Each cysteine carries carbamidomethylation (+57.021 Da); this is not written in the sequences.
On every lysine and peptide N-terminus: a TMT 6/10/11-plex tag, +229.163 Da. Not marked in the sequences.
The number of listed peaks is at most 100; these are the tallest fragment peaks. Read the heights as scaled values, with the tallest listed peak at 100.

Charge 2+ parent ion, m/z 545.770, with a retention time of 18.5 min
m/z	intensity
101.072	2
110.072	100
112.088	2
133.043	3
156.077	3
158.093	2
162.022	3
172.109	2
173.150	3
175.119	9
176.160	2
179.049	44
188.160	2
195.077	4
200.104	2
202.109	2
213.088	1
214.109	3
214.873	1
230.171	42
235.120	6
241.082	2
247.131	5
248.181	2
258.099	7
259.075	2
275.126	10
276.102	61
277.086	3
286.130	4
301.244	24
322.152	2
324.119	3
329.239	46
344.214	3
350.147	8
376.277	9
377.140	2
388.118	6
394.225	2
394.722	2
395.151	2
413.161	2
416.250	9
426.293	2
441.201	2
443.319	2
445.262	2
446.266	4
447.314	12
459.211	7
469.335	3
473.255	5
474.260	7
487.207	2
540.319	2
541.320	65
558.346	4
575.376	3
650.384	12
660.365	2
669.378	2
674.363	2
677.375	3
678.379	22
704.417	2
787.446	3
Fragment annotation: 179.049 y_1+ +C, 276.102 y_2+ +P, 413.161 y_3+ +H, 329.239 b_1+ +V, 426.293 b_2+ +P, 541.320 b_3+ +D, 678.379 b_4+ +H, 395.151 y_3-H2O+, 324.119 y_5-H2O++, 660.365 b_4-H2O+, 301.244 a_1+, 650.384 a_4+, 213.088 PD internal, 235.120 HP internal, 247.131 HH-CO internal, 275.126 HH internal, 350.147 PDH internal, 487.207 PDHH internal, 110.072 imm. H, 133.043 imm. C(cam), 230.171 cleaved tag
Possible sequences:
1. VPDHHPC, 99%
Molecular formula: C44[13C]4H72N13[15N]O13S | Cleavages seen: 6 of 6 | Protein: T-complex protein 1 subunit beta (Cct2, P80314) | Protein's organism: Mus musculus

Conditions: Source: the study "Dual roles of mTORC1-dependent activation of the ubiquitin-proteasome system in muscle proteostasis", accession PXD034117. Sample: Mus musculus. Experimental condition: material: skeletal muscle. Cleaved with trypsin. Analysis was carried out on Q Exactive HF.